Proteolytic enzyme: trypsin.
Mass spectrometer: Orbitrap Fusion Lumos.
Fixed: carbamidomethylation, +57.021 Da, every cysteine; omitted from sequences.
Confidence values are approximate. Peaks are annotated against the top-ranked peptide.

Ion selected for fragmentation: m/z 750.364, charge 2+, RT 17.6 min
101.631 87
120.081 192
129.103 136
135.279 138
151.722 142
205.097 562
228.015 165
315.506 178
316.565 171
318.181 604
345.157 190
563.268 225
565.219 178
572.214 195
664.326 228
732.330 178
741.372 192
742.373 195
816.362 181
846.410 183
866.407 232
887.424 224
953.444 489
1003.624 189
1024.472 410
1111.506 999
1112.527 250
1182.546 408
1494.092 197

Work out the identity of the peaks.
y11 = 1111.506 | b3 = 318.181 | b2 = 205.097 | y9 = 953.444 | y10 = 1024.472 | y12 = 1182.546 | y8 = 866.407 | y5 = 563.268 | immonium F = 120.081 | y1-H2O = 129.103

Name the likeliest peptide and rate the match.
FGLASASTTTEETGK
Confidence in the match: 0.99
Runners-up: none found

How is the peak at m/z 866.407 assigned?
The peak at m/z 866.407 is the ion y8, which here means the last 8 residues (TTTEETGK), charge 1+.

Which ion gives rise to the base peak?
What appears at m/z 1111.506 is y11, namely the last 11 residues (SASTTTEETGK), charge 1+.

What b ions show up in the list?
b2 and b3.

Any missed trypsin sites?
No site was missed.